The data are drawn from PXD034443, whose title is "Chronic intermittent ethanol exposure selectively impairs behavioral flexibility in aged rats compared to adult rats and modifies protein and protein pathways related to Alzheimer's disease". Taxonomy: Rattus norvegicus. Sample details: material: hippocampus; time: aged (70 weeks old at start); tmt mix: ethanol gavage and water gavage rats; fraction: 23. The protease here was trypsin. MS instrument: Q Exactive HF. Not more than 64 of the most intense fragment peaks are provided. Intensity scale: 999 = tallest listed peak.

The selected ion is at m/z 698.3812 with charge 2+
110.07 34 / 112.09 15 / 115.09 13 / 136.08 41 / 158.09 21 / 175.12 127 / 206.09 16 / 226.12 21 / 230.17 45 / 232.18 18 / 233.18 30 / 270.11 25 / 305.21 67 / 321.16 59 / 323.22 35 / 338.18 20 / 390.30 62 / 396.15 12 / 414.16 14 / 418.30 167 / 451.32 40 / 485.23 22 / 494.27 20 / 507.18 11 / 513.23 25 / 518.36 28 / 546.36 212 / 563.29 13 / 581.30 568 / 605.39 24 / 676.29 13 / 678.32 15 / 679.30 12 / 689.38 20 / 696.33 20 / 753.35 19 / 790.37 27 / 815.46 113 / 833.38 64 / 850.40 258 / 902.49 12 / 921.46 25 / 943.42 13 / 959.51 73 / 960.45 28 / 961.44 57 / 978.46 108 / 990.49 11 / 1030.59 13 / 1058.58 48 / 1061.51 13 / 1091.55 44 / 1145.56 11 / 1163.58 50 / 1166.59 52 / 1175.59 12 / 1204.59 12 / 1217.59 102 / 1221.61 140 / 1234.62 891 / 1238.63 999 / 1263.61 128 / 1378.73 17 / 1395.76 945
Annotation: 175.12 is y1; 338.18 is y2; 494.27 is y4; 581.30 is y5; 696.33 is y6; 753.35 is y7; 850.40 is y8; 978.46 is y9; 418.30 is b1; 546.36 is b2; 815.46 is b5; 902.49 is b6; 959.51 is b7; 1058.58 is b8; 158.09 is y1-NH3; 321.16 is y2-NH3; 563.29 is y5-H2O; 678.32 is y6-H2O; 679.30 is y6-NH3; 833.38 is y8-NH3; 960.45 is y9-H2O; 961.44 is y9-NH3; 390.30 is a1; 518.36 is a2; 1030.59 is a8; 689.38 is precursor-H2O(2+); 1395.76 is precursor; 270.11 is int PGD; 414.16 is int PGDSG; 513.23 is int PGDSGV; 112.09 is imm R-NH3; 136.08 is imm Y; 305.21 is intact tag
Candidates, best first:
* (tmtpro)-LQPGDSGVYR (0.99)
Mods: a TMTpro tag on the N-terminus
Elemental formula: C55[13C]7H99N15[15N]2O19
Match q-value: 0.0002
Protein: Netrin receptor DCC (Dcc, Q63155)
Protein positions: 202-211
Species: Rattus norvegicus
Neutral mass: 1394.748 Da